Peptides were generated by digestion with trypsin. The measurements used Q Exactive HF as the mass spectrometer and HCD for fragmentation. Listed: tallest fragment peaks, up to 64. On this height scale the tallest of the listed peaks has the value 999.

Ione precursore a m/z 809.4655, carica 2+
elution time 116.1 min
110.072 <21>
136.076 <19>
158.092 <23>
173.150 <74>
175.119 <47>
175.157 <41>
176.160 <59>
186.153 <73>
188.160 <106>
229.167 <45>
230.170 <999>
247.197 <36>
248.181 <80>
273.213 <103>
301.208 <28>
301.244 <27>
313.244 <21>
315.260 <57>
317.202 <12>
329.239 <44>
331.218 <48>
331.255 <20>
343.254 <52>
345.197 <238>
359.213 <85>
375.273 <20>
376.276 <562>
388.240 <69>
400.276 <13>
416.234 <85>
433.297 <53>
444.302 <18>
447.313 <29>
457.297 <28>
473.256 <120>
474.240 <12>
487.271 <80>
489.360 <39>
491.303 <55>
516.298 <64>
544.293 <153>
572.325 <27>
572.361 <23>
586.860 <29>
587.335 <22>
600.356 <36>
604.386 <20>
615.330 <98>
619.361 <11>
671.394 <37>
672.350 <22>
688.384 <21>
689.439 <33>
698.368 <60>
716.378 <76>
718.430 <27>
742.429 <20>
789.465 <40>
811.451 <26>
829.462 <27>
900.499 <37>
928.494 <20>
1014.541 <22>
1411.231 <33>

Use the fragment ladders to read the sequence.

The precursor at m/z 809.4655 with charge 2+ has a neutral mass of 1616.916 Da.

Starting from water plus a proton (19.018), the y series reads from the C-terminus:
y1 376.276: +357.258 = K(+229.16)
y2 491.303: +115.027 = D
y3 604.386: +113.083 = L/I
y4 718.430: +114.044 = N
y5 789.465: +71.035 = A
Last y ion to MH+: 828.46 = an unassigned stretch

b ions, from the N-terminus, starting at a proton (1.007):
b1 345.197: +344.190 = D with the terminal +229.16
b2 416.234: +71.037 = A
b3 473.256: +57.022 = G
b4 544.293: +71.037 = A
b5 615.330: +71.037 = A
b6 716.378: +101.048 = T
b7 829.462: +113.084 = L/I
b8 900.499: +71.037 = A
b9 1014.541: +114.042 = N
Last b ion to whole peptide (MH+, less water): 585.37 = an unassigned stretch

So the match is (tmt)-DAGAATIANLDK(tmt), and its mass works out to 1616.914 Da. The masses do not tell L from I, so that choice is not read from the ladders.

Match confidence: 99%
What each peak is: 230.170 (cleaved tag); 317.202 (a1); 345.197 (b1); 376.276 (y1); 388.240 (a2); 416.234 (b2); 473.256 (b3); 491.303 (y2); 516.298 (a4); 544.293 (b4); 587.335 (a5); 604.386 (y3); 615.330 (b5); 688.384 (a6); 698.368 (b6-H2O); 716.378 (b6); 718.430 (y4); 789.465 (y5); 811.451 (b7-H2O); 829.462 (b7); 900.499 (b8); 1014.541 (b9)